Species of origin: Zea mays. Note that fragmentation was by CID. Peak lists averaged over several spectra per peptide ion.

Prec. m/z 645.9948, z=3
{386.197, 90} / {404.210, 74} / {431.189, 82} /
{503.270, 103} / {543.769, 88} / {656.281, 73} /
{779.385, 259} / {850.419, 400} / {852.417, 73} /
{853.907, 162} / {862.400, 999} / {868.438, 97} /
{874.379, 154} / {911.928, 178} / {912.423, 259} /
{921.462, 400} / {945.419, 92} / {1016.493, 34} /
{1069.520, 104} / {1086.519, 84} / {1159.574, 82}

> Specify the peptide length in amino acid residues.
17 amino acid residues.

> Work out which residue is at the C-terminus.
K (lysine).

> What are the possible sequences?
LVN[+0.9840]GKEPEFAAFEVQEK, probability 99%

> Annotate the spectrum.
386.20 (y3-18), 404.21 (y3), 503.27 (y4), 543.77 (b10^2), 779.39 (y6), 850.42 (y7), 853.91 (y15-17^2), 862.40 (y15^2), 868.44 (b8), 911.93 (y16^2), 912.42 (y16^2 M+1), 921.46 (y8), 1069.52 (b10-17), 1086.52 (b10)

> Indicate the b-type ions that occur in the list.
b8 and b10.

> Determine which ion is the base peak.
The signal at m/z 862.400 is annotated y15^2: the last 15 residues (NGKEPEFAAFEVQEK), charge 2+.